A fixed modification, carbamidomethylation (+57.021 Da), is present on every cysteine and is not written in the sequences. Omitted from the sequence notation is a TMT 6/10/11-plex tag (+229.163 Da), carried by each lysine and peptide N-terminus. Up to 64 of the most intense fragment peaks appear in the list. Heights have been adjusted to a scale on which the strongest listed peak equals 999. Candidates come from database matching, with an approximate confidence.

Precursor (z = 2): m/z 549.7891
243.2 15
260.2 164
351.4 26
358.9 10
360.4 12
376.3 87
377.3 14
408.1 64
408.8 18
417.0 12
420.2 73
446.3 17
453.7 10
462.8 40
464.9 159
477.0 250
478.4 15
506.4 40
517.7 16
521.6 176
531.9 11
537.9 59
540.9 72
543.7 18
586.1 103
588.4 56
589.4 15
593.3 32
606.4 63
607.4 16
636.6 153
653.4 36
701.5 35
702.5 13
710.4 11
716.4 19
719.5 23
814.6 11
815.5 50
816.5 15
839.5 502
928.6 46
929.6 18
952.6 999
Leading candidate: LYM(+15.99)GEIQ
Match probability: 0.99
Modifications: oxidation on M3
Molecular formula: C46[13C]4H80N9[15N]O15S
Precursor mass error: +0.6 ppm
Matched intensity: 52%
Bond coverage: 5 of 6
Protein's organism: Homo sapiens
Order not shown by the fragments: L1-Y2
Fragment ions: y2 = 260.2, y5 = 593.3, b2 = 506.4, b3 = 653.4, b4 = 710.4, b5 = 839.5, b6 = 952.6, p-H2O²⁺ = 540.9

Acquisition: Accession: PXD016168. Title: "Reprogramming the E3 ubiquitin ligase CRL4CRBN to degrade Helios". The sample comes from Homo sapiens. Experimental condition: run type: fraction series; strain: Jurkat; material: cells; health: T-cell acute lymphoblastic leukemia cell line; time: 4 hours; tmt channels: vehicle (DMSO) x3, ALV1 1 µM, ALV2 1 µM; fraction: 10. The peptides result from digestion with trypsin. Measured on Orbitrap Fusion Lumos (CID). MS2 resolution: low (0.5 m/z tolerance).